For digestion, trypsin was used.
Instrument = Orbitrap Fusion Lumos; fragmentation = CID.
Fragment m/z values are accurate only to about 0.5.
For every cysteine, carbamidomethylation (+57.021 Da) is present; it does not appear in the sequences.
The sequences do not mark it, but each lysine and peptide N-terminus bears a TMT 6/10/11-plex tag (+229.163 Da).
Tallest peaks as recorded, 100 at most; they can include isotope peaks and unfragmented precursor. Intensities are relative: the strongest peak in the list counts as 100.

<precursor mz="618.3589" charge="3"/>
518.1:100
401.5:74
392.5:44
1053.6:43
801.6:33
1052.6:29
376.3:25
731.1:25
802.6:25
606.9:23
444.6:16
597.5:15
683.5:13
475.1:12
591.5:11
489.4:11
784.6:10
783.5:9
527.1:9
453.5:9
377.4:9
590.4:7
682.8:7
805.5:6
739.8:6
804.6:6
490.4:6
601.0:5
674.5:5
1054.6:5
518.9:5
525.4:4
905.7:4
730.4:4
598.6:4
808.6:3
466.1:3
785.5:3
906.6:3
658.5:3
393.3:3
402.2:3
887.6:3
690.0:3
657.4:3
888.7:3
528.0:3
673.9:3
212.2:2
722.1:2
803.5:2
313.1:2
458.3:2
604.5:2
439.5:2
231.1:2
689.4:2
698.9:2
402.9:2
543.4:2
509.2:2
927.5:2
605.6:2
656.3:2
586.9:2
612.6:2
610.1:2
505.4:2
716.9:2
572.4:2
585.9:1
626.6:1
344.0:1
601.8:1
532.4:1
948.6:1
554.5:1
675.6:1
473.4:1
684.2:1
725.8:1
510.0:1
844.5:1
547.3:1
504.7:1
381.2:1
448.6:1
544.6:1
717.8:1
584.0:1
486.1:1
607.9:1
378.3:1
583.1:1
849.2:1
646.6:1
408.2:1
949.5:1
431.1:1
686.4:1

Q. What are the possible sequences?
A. TVINFTM(ox)PNTIK
How sure: near certain
Alternative assignments: none found

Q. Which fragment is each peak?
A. [(376.3, "y1"), (489.4, "y2"), (590.4, "y3"), (801.6, "y5"), (401.5, "y5(2+)"), (475.1, "y6(2+)"), (657.4, "b4"), (804.6, "b5"), (905.7, "b6"), (453.5, "b6(2+)"), (1052.6, "b7"), (527.1, "b7(2+)"), (682.8, "b10(2+)"), (783.5, "y5-18"), (784.6, "y5-17"), (887.6, "b6-18"), (444.6, "b6-18(2+)"), (518.1, "b7-18(2+)"), (673.9, "b10-18(2+)"), (730.4, "b11-18(2+)"), (377.4, "y1+i"), (785.5, "y5-17+i")]

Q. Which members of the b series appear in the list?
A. b4, b5, b6, b7 and b10.

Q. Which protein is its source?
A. Probable ATP-dependent RNA helicase DDX27 (DDX27, Q96GQ7), residues 503 to 514.

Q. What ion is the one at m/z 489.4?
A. Peak at m/z 489.4, assigned y2: the last 2 residues (IK), charge 1+.